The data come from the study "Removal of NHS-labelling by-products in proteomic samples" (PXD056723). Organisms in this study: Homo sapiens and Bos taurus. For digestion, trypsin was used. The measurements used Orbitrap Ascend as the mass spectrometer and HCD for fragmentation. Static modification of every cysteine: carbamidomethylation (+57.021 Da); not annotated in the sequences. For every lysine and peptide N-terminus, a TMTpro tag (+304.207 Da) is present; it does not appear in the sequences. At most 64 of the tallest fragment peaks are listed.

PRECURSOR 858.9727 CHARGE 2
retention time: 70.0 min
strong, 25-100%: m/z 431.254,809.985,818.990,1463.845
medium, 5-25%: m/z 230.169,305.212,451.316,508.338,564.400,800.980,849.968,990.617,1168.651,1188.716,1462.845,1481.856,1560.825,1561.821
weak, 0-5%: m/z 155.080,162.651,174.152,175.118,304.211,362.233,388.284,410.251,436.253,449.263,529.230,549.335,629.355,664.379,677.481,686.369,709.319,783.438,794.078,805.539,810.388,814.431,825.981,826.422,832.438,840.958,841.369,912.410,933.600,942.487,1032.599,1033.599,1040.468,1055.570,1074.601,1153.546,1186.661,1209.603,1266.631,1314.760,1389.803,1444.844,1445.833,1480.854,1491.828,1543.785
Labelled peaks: 451.32 is y1+ | 564.40 is y2+ | 677.48 is y3+ | 805.54 is y4+ | 933.60 is y6+ | 990.62 is y7+ | 1188.72 is y9+ | 362.23 is b1+ | 529.23 is b2+ | 841.37 is b6+ | 912.41 is b7+ | 1040.47 is b8+ | 1153.55 is b9+ | 1266.63 is b10+ | 431.25 is b2-H3PO4+ | 629.36 is b4-H3PO4+ | 709.32 is b4-H2O+ | 686.37 is b5-H3PO4+ | 814.43 is b7-H3PO4+ | 942.49 is b8-H3PO4+ | 1055.57 is b9-H3PO4+ | 1168.65 is b10-H3PO4+ | 809.99 is parent-H3PO4++ | 849.97 is parent-H2O++ | 305.21 is intact tag
Candidates, best first:
#1 GS(ph)PTGGAQLLK, probability 99%
Modifications: phosphorylation on S2; Formula: C60[13C]14H128N15[15N]4O24P; Theoretical neutral mass: 1715.9468 Da; Bond coverage: 9 of 10; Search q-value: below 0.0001; Neutral mass: 1715.931 Da; Order not fixed by the main ion series: P3-T4